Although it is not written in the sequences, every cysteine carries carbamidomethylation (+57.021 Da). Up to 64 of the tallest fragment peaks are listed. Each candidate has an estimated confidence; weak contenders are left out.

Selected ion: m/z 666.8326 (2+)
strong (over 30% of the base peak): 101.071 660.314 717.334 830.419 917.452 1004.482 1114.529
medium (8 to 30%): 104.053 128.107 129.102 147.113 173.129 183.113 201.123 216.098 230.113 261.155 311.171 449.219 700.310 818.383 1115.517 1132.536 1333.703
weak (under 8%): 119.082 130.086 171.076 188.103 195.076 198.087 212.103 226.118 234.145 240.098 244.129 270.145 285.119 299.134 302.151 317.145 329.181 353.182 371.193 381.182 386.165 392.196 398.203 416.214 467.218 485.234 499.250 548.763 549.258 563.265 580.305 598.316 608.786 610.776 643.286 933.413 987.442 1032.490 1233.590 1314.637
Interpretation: VTQSSLGPNGMNK, probability 99%
Mods: none | Monoisotopic mass: 1331.6503 Da | Share of listed intensity explained: 81% | Bonds covered: 12 of 12 | Protein: T-complex protein 1 subunit theta (NEMVEDRAFT_v1g244189, A7SBU6) | Organism: Nematostella vectensis | Measured neutral mass: 1331.651 Da
Fragment ions: 101.07 (imm Q), 104.05 (imm M), 129.10 (y1-H2O), 130.09 (y1-NH3), 147.11 (y1), 173.13 (a2), 183.11 (b2-H2O), 188.10 (internal QS-CO), 198.09 (internal QS-H2O), 201.12 (b2), 212.10 (internal PN), 216.10 (internal QS), 230.11 (internal TQ), 244.13 (y2-NH3), 261.16 (y2), 299.13 (internal TQS-H2O), 311.17 (b3-H2O), 317.15 (internal TQS), 329.18 (b3), 392.20 (y3), 398.20 (b4-H2O), 416.21 (b4), 449.22 (y4), 485.23 (b5-H2O), 563.27 (y5), 598.32 (b6-H2O), 608.79 (y12-NH3^2+), 643.29 (y6-NH3), 660.31 (y6), 700.31 (y7-NH3), 717.33 (y7), 830.42 (y8), 917.45 (y9), 1004.48 (y10), 1114.53 (y11-H2O), 1115.52 (y11-NH3), 1132.54 (y11), 1233.59 (y12)

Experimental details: Species: Nematostella vectensis. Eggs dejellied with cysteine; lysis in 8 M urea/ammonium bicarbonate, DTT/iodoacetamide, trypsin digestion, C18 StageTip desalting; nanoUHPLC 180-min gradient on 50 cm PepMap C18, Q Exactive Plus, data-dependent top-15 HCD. The proteins had been digested by trypsin. Note that fragments of known charge are reported as if singly charged.